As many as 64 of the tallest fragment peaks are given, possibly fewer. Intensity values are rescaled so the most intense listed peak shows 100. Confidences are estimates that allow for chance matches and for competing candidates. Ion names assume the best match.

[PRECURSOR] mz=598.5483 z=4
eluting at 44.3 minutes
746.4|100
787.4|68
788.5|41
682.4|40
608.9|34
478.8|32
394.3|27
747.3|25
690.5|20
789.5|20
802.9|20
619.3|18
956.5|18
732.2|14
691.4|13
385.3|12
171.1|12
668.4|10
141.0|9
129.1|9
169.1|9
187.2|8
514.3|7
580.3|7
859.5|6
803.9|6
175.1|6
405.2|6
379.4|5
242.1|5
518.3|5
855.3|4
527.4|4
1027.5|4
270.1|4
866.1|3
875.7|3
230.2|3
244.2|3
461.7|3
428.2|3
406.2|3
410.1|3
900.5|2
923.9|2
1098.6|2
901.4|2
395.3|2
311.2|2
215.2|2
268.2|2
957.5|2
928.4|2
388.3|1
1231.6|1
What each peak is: y1+ (175.1) | b2+ (244.2) | y7++ (394.3) | y3+ (405.2) | y4+ (518.3) | b10++ (608.9) | y5+ (619.3) | b5-NH3+ (668.4) | b11++ (682.4) | y6+ (690.5) | y7+ (787.4) | y7+ 13C (788.5) | b13++ (802.9) | y8+ (900.5)
Top candidate: GWRREESEEGFQIPATITER, 0.99
Modified residues: none
Molecular formula: C103H159N31O35
Intensity explained: 45%
Bonds covered: 10 of 19
Taxon: Mus musculus
Observed mass: 2390.164 Da

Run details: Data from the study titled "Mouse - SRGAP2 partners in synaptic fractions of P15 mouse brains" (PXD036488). The specimen is from Mus musculus. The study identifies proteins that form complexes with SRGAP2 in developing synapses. Sample details: strain: Swiss; material: brain synaptic membrane fraction; time: postnatal day 15; extract: co-immunoprecipitation, on-bead tryptic digest. Proteolytic enzyme: trypsin. The measurements used Orbitrap Fusion as the mass spectrometer and HCD for fragmentation. Fragment masses are of low resolution, good to about 0.5 m/z.